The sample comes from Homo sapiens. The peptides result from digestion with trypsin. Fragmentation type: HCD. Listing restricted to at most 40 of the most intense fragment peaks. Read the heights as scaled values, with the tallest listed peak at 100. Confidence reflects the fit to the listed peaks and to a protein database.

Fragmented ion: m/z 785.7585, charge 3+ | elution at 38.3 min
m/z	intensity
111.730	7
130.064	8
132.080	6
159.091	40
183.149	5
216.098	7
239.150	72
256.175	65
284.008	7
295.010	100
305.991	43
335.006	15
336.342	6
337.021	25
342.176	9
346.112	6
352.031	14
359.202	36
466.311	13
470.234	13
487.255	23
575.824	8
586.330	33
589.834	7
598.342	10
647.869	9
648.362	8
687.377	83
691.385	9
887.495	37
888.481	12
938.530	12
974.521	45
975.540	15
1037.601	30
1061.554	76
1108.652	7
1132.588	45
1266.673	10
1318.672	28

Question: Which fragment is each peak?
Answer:
- 359.202: y3
- 487.255: y4
- 586.330: y5
- 687.377: y6
- 887.495: y8
- 974.521: y9
- 1061.554: y10
- 1132.588: y11
- 1318.672: y12
- 256.175: b2
- 466.311: b4
- 938.530: b8
- 1037.601: b9
- 647.869: b11^2
- 691.385: b12^2
- 342.176: y3-17
- 470.234: y4-17
- 239.150: b2-17
- 216.098: int. NT
- 159.091: W immonium

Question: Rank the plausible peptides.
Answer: VRPLKNTEVWASSTVTVQPSR
Confidence in the match: 99%

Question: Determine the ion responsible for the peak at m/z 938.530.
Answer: The ion b8 gives the peak at m/z 938.530; it corresponds to the first 8 residues (VRPLKNTE), charge 1+.

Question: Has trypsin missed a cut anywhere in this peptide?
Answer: The enzyme failed to cut after K5, giving a count of 1.

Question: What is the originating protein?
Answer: Probable tRNA methyltransferase 9B (TRMT9B, Q9P272), residues 268 to 288.

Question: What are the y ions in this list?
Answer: y3, y4, y5, y6, y8, y9, y10, y11 and y12.